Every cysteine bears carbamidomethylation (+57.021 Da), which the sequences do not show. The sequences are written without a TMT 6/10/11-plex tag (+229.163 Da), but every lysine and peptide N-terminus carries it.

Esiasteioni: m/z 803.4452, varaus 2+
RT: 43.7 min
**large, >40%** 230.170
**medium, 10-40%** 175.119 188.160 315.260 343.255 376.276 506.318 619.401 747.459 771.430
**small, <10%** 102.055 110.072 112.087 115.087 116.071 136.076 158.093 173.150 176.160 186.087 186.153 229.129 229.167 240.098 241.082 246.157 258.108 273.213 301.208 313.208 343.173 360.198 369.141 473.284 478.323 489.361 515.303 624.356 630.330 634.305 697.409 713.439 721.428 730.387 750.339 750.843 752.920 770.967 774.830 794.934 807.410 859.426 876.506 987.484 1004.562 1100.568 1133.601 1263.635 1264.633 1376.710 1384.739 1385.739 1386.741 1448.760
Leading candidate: LYLQEQELNAR
ID confidence: 99%
Chemical formula: C68[13C]4H117N18[15N]O22
Monoisotopic mass: 1604.8725 Da
Precursor mass error: +2.1 ppm
Bonds covered: 10 of 10
Protein match: Ubiquitin carboxyl-terminal hydrolase 38 (Usp38, Q8BW70)
Species: Mus musculus
Observed mass: 1604.876 Da
Residues whose order the peaks leave open: none
Annotation:
  230.170 whole tag
  343.255 b1
  506.318 b2
  315.260 a1
  175.119 y1
  619.401 b3
  747.459 b4
  473.284 y4
  1264.633 y10 iso1
  730.387 y6
  158.093 y1-17
  1263.635 y10
  876.506 b5
  1133.601 b7
  343.173 y3-17
  478.323 a2
  987.484 y8
  1100.568 y9
  136.076 Y immonium
  1004.562 b6
  112.087 R-17 immonium
  102.055 E immonium
  246.157 y2
  360.198 y3
  859.426 y7
  229.129 y2-17
  794.934 precursor-17^2

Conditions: This sample is of Mus musculus origin. Recorded for this sample: strain: C57BL/6 background; material: tibialis anterior muscle; health: mixed: healthy and Duchenne muscular dystrophy models; time: 16 weeks of age; multiplexed genotypes: wild type, mdx, mdx52 (3 mice each); fraction: IEF fraction 53. Digestion of the proteins employed trypsin. How were the spectra acquired? On Q Exactive, using HCD.